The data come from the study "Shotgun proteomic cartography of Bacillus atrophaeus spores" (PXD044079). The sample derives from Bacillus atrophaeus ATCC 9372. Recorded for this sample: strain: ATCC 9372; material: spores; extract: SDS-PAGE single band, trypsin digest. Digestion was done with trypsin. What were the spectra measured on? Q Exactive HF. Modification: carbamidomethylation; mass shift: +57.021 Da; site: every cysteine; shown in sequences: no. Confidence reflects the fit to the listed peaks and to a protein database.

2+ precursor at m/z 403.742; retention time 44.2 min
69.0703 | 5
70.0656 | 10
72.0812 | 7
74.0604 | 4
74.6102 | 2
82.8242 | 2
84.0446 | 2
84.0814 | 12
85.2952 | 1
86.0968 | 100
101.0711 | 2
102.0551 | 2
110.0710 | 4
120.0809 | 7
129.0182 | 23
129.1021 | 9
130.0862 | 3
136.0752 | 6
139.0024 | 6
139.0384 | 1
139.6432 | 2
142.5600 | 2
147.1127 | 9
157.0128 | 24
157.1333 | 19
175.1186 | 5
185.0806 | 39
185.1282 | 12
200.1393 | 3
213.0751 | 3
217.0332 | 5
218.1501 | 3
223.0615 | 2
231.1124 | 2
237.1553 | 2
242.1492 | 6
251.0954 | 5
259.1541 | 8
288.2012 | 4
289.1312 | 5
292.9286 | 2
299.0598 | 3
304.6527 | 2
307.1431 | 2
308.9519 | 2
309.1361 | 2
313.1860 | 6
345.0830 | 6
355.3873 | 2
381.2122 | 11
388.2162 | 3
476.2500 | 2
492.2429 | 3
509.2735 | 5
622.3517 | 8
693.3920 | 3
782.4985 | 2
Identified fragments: 147.1127 -> y_1 +K; 218.1501 -> y_2 +A; 381.2122 -> y_3 +Y; 509.2735 -> y_4 +Q; 622.3517 -> y_5 +I; 693.3920 -> y_6 +A; 185.1282 -> b_2 +IA; 129.1021 -> y_1-H2O; 130.0862 -> y_1-NH3; 200.1393 -> y_2-H2O; 492.2429 -> y_4-NH3; 157.1333 -> a_2; 242.1492 -> int(IQ); 313.1860 -> int(AIQ); 476.2500 -> int(AIQY); 84.0446 -> imm Q-NH3; 84.0814 -> imm K-NH3; 86.0968 -> imm L/I; 101.0711 -> imm Q; 136.0752 -> imm Y
Best candidate: IAIQYAK
Chance of being right: 0.99
Other possibilities: none
PTMs: none
Chemical formula: C38H63N9O10
Calculated mass: 805.4698 Da
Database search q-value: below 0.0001
Protein's organism: Bacillus atrophaeus
Observed mass: 805.469 Da
Order taken from the database: none